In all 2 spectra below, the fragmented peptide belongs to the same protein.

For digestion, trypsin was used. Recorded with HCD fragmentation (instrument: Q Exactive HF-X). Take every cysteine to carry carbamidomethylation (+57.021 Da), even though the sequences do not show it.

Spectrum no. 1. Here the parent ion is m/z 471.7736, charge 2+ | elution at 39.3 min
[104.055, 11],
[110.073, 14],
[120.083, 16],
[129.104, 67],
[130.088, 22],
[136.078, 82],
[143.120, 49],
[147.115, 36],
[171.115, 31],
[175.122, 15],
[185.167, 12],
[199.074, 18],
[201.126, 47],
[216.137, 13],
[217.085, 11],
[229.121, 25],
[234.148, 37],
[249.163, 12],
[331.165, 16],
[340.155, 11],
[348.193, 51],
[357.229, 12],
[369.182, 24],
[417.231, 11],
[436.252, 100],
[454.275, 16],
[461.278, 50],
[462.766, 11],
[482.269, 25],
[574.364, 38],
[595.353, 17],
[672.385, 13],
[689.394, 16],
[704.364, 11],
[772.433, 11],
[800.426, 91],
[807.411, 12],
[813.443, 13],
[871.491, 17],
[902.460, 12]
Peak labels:
* 129.104 = y1-H2O
* 130.088 = y1-NH3
* 143.120 = a2
* 147.115 = y1
* 171.115 = b2
* 199.074 = int T(-h2o)D
* 201.126 = int DI-CO
* 216.137 = y2-H2O
* 229.121 = int DI
* 234.148 = y2
* 331.165 = y3-NH3
* 348.193 = y3
* 369.182 = b4
* 436.252 = y8 2+
* 454.275 = a5
* 461.278 = y4
* 462.766 = prec-H2O 2+
* 482.269 = b5
* 574.364 = y5
* 595.353 = b6
* 689.394 = y6
* 772.433 = y7
Call: AVT(-h2o)DIINSK (strong, 85%); or anything else (very weak, 15%)

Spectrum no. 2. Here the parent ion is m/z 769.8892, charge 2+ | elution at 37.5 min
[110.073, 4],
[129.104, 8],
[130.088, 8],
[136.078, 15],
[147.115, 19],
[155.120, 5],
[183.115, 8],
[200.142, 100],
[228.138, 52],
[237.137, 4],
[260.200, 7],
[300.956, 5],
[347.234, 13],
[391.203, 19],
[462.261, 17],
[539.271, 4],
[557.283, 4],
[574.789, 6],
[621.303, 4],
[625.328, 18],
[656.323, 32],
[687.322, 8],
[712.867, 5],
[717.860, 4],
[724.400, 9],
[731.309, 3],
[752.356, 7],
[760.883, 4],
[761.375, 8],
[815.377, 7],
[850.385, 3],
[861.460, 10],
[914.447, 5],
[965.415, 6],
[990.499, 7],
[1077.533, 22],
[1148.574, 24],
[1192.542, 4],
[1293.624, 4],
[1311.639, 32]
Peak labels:
* 110.073 = Imm-H
* 129.104 = y1-H2O
* 130.088 = y1-NH3
* 136.078 = Imm-Y
* 147.115 = y1
* 200.142 = a2
* 228.138 = b2
* 237.137 = int HV
* 260.200 = y2
* 347.234 = y3
* 391.203 = b3
* 462.261 = y4
* 539.271 = y9 2+
* 574.789 = y10 2+
* 625.328 = y5
* 656.323 = y11 2+
* 712.867 = y12 2+
* 724.400 = y6
* 760.883 = prec-H2O 2+
* 761.375 = prec-NH3 2+
* 815.377 = b7
* 861.460 = y7
* 914.447 = b8
* 990.499 = y8
* 1077.533 = y9
* 1148.574 = y10
* 1192.542 = b10
* 1293.624 = y11-H2O
* 1311.639 = y11
Call: NIYASEHVYN(deam)SIK (very strong, 99%)

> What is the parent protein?
Acetaldehyde dehydrogenase (BTBSAS_20015, A0A1D2LUF8, Brochothrix thermosphacta).

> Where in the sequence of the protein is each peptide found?
NIYASEHVYNSIK (71-83), AVTDIINSK (232-240).

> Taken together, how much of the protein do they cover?
22 of 446 residues; coverage 5%.